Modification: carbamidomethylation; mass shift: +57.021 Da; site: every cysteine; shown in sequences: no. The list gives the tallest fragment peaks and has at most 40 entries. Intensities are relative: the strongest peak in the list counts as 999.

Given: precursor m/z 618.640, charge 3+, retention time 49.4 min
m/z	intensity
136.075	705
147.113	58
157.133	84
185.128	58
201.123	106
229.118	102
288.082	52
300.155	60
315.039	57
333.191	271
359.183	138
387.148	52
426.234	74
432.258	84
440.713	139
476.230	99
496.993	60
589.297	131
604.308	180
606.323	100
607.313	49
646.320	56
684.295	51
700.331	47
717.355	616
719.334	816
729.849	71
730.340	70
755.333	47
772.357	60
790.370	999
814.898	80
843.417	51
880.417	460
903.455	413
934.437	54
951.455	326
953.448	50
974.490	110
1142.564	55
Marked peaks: 790.370 -> y7, 719.334 -> y6, 136.075 -> imm(Y), 717.355 -> b7, 880.417 -> b8, 903.455 -> y8, 951.455 -> b9, 333.191 -> y2, 604.308 -> y5, 589.297 -> b6, 974.490 -> y9, 157.133 -> int AL-CO, 432.258 -> y3, 426.234 -> b5, 300.155 -> int LAN[Deamidated], 772.357 -> y7-H2O, 185.128 -> int AL, 147.113 -> y1, 646.320 -> int PVSAYQ, 934.437 -> b9-NH3, 387.148 -> int N[Deamidated]GDV, 288.082 -> int N[Deamidated]GD, 843.417 -> y15++, 700.331 -> b7-NH3
Best candidate: APVSAYQYALAN[Deamidated]GDVWK
Reliability: 0.98
Modified residues: deamidation on N12
Matched intensity: 82%
Cleavages seen: 12 of 16
Protein: Protein phosphatase 1 regulatory inhibitor subunit 16B (PPP1R16B, Q96T49)
Protein's organism: Homo sapiens

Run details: Organism of origin: Homo sapiens. The protease here was trypsin. Fragmentation method: HCD.